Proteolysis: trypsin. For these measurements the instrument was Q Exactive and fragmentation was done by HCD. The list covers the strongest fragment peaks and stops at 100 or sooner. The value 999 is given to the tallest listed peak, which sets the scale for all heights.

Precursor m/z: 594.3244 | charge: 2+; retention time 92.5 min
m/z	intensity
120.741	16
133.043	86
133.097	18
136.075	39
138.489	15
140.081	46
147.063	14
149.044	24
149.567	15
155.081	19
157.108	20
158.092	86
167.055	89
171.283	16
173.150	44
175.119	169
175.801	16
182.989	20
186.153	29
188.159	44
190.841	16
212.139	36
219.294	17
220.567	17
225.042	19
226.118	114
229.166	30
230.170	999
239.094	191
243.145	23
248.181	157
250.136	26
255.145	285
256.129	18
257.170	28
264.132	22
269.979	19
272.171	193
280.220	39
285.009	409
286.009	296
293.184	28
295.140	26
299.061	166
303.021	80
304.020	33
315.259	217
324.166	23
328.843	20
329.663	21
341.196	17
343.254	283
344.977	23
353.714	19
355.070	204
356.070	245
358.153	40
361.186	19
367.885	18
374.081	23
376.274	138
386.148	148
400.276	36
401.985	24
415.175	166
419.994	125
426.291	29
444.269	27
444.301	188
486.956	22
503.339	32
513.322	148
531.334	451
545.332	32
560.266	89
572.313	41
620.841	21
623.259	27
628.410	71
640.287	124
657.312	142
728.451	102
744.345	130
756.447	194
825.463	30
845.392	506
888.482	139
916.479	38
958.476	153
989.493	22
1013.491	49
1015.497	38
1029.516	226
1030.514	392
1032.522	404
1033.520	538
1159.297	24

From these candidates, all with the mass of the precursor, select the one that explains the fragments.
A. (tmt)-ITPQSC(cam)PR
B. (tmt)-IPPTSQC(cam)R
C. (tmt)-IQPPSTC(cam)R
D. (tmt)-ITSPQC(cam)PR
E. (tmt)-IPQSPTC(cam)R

The answer is (tmt)-ITSPQC(cam)PR, option D. Matching the b and y ions to the spectrum gives 8 for A, 3 for B, 3 for C, 11 for D and 3 for E.

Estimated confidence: high, 99%
Ions assigned:
- immonium C(cam), 133.043
- y1-18, 157.108
- y1-17, 158.092
- y1, 175.119
- cleaved tag, 230.170
- y2-17, 255.145
- y2, 272.171
- a1, 315.259
- b1, 343.254
- PQC(cam) internal, 386.148
- y3-17, 415.175
- b2-18, 426.291
- b2, 444.301
- a3, 503.339
- b3-18, 513.322
- b3, 531.334
- y4, 560.266
- y5-17, 640.287
- y5, 657.312
- a5, 728.451
- y6, 744.345
- b5, 756.447
- y7, 845.392
- a6, 888.482
- b6, 916.479